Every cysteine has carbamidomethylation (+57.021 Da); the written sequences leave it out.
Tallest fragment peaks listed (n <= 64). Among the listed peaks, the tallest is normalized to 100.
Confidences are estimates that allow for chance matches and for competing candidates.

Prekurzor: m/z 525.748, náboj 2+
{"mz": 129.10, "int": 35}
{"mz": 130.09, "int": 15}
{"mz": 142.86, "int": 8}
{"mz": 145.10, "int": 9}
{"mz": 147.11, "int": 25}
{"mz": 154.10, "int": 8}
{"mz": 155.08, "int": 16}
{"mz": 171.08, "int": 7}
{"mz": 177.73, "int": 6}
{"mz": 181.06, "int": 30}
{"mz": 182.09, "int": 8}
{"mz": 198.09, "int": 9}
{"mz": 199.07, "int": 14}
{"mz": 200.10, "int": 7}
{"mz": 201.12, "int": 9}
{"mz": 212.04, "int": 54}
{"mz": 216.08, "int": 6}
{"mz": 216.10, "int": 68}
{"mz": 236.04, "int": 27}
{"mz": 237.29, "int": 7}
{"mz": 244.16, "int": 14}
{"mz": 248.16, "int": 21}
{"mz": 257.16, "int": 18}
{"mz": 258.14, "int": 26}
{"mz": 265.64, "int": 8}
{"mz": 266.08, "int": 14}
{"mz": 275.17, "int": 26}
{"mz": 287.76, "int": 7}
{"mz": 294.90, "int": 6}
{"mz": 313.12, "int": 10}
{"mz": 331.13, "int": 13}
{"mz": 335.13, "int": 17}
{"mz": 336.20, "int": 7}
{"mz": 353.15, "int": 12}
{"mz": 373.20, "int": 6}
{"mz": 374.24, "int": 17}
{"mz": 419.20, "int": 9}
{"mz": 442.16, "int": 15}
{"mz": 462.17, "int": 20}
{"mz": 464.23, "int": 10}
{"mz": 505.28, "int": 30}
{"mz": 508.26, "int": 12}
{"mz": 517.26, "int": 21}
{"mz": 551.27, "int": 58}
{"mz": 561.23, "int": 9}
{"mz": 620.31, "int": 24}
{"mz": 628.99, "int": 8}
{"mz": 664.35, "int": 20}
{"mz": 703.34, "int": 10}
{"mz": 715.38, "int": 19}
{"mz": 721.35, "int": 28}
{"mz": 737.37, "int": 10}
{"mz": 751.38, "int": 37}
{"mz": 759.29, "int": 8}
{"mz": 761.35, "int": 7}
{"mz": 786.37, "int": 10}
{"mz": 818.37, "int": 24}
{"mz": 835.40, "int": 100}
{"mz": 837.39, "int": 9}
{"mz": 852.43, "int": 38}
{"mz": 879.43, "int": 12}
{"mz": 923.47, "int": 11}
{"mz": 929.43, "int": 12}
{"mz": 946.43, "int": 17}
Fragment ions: 147.11: y1, 275.17: y2, 374.24: y3, 505.28: y4, 620.31: y5, 721.35: y6, 835.40: y7, 216.10: b2, 129.10: y1-H2O, 130.09: y1-NH3, 257.16: y2-H2O, 258.14: y2-NH3, 703.34: y6-H2O, 818.37: y7-NH3, 946.43: y8-NH3, 198.09: b2-H2O, 199.07: b2-NH3, 313.12: b3-NH3, 759.29: b7-NH3, 331.13: int(NTD), 462.17: int(NTDM)
Hits:
1. SQNTDMVQK	99%
Bonds covered: 7 of 8; Protein: Clathrin interactor 1 (CLINT1, Q14677); Observed mass: 1049.481 Da; Residues the ladder does not order: S1-Q2
Likely also present: QATSISSETK/2 at m/z 526.27, with 200.10: b2, 248.16: y2, 464.23: y4, 551.27: y5, 664.35: y6, 751.38: y7, 852.43: y8, 923.47: y9

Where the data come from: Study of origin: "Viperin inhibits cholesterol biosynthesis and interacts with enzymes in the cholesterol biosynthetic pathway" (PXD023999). Sample source (organism): Homo sapiens. Sample details: strain: HEK293T; material: cells; genotype: 3x-FLAG empty vector; treatment: anti-FLAG pull-down; extract: anti-FLAG immunoprecipitation. The protease used was trypsin. The instrument in this experiment was Orbitrap Fusion; ions were fragmented by HCD.